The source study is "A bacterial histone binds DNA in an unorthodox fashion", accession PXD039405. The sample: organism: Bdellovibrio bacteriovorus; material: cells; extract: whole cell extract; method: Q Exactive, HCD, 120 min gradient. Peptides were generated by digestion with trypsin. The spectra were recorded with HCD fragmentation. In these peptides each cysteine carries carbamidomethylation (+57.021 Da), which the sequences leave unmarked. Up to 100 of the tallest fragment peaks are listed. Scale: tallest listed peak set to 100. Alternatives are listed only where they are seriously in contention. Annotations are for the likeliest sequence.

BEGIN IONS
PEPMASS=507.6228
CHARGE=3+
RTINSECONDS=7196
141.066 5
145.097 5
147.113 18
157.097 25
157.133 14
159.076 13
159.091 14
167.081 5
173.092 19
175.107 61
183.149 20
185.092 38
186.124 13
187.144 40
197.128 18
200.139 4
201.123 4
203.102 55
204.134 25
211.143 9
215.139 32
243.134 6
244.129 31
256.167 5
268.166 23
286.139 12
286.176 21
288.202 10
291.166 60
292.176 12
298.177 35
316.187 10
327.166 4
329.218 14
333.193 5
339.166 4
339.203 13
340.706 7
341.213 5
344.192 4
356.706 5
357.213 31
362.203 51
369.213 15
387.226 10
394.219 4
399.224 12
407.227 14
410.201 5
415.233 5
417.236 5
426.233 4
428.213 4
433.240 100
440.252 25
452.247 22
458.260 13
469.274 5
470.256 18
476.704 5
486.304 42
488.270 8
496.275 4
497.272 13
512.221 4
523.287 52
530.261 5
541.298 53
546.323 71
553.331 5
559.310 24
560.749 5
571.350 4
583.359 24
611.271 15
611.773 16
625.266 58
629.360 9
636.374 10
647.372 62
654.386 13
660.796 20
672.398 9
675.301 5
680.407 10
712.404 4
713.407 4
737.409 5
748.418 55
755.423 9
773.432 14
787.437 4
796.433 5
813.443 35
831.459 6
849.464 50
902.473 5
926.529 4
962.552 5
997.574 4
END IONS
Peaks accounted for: 147.113 is y1 +K, 204.134 is y2 +G, 291.166 is y3 +S, 362.203 is y4 +A, 433.240 is y5 +A, 546.323 is y6 +L, 647.372 is y7 +T, 748.418 is y8 +T, 849.464 is y9 +T, 962.552 is y10 +I, 203.102 is b2 +TT, 316.187 is b3 +L, 417.236 is b4 +T, 488.270 is b5 +A, 559.310 is b6 +A, 672.398 is b7 +I, 773.432 is b8 +T, 186.124 is y2-H2O, 344.192 is y4-H2O, 173.092 is y4-NH3(2+), 415.233 is y5-H2O, 629.360 is y7-H2O, 831.459 is y9-H2O, 185.092 is b2-H2O, 298.177 is b3-H2O, 399.224 is b4-H2O, 470.256 is b5-H2O, 541.298 is b6-H2O, 654.386 is b7-H2O, 755.423 is b8-H2O, 175.107 is a2, 141.066 is internal-AS-H2O, 159.076 is internal-AS, 187.144 is internal-TL-CO, 197.128 is internal-TL-H2O, 215.139 is internal-TL, 244.129 is internal-TAA, 256.167 is internal-AAI, 268.166 is internal-LTA-H2O, 286.176 is internal-LTA, 357.213 is internal-LTAA, 387.226 is internal-TLTA
Candidates:
1. TTLTAAITTTLAASGK (very strong, 99%)
Mods: none | Matched intensity: 63% | Backbone bonds with an ion: 14 of 15 | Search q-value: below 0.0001 | Species: Bdellovibrio bacteriovorus | Observed mass: 1519.847 Da